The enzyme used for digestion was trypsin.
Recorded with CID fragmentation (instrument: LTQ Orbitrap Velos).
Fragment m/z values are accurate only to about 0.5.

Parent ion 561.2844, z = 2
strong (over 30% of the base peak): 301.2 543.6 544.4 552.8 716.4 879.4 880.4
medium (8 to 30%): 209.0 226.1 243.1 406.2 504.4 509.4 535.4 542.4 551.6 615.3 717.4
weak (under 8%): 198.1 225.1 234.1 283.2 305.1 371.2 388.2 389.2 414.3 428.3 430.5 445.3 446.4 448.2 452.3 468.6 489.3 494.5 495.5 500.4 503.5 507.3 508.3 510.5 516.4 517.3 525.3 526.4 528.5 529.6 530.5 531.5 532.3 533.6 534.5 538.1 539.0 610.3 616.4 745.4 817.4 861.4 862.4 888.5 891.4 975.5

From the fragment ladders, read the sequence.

Neutral mass 1120.554 Da (precursor m/z 561.2844, 2+).

Series: y; read from: C-terminus; start: water plus a proton (19.018):
y2 234.1: +215.1 = a gap consistent with K/Q + S, or N + T
y3 305.1: +71.0 = A
y4 452.3: +147.2 = F
y5 615.3: +163.0 = Y
y6 716.4: +101.1 = T
y7 879.4: +163.0 = Y
Mass difference, last y ion to MH+: 242.2 = a gap consistent with E + L/I, or K/Q + N

Start at 1.007 (a proton) and follow the b series from the N-terminus:
b2 243.1: +242.1 = a gap consistent with E + L/I, or K/Q + N
b3 406.2: +163.1 = Y
b4 507.3: +101.1 = T
b6 817.4: +310.1 = a gap consistent with F + Y, or M(+15.99) + Y
b7 888.5: +71.1 = A
b8 975.5: +87.0 = S
Mass difference, last b ion to MH+ minus H2O: 128.1 = K/Q

The steps fix [242.1]YTYFAS(K/Q), where a mass stands for residues that they leave open.

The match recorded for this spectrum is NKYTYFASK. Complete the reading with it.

242.1 = NK (calculated 242.138)
The peptide's calculated mass is 1120.555 Da.

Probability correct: 99%
Peak identities:
225.1  b2-H2O
226.1  b2-NH3
234.1  y2
243.1  b2
305.1  y3
388.2  b3-H2O
406.2  b3
452.3  y4
489.3  b4-H2O
504.4  y8²⁺
507.3  b4
508.3  b4 isotope
552.8  parent-H2O²⁺
615.3  y5
616.4  y5 isotope
716.4  y6
717.4  y6 isotope
817.4  b6
861.4  y7-H2O
879.4  y7
880.4  y7 isotope
888.5  b7
975.5  b8